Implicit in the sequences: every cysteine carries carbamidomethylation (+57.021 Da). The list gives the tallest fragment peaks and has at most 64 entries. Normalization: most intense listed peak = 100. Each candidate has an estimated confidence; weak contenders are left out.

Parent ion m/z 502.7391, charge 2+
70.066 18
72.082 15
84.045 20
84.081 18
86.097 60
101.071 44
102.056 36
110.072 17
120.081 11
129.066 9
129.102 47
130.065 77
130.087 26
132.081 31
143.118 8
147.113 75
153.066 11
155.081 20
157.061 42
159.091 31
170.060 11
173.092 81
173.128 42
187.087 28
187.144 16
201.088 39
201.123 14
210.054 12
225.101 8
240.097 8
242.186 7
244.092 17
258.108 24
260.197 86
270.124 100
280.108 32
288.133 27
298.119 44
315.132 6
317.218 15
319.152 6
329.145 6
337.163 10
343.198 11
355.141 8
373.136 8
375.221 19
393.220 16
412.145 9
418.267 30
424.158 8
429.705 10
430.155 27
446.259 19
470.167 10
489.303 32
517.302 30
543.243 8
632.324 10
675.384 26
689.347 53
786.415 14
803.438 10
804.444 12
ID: EWGDAADIK, very strong
Molecular formula: C44H65N11O16
Precursor error: +2.6 ppm
Matched intensity: 43%
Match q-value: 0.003
Source protein: Peroxiredoxin-like 2A (CELE_R53.5, Q22020)
Organism: Caenorhabditis elegans
Observed mass: 1003.464 Da
Fragment assignments: 147.113 = y1; 260.197 = y2; 375.221 = y3; 446.259 = y4; 517.302 = y5; 632.324 = y6; 689.347 = y7; 129.102 = y1-H2O; 130.087 = y1-NH3; 242.186 = y2-H2O; 429.705 = y8-NH3++; 298.119 = b2-H2O; 355.141 = b3-H2O; 470.167 = b4-H2O; 102.056 = a1; 288.133 = a2; 244.092 = int GDA; 258.108 = int DAA; 315.132 = int GDAA; 373.136 = int DAAD; 84.045 = imm(E-H2O); 84.081 = imm(K-NH3); 86.097 = imm(L/I); 159.091 = imm(W)

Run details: Species in the dataset: Caenorhabditis elegans and Homo sapiens. Digested with trypsin. Measured on Q Exactive HF (HCD).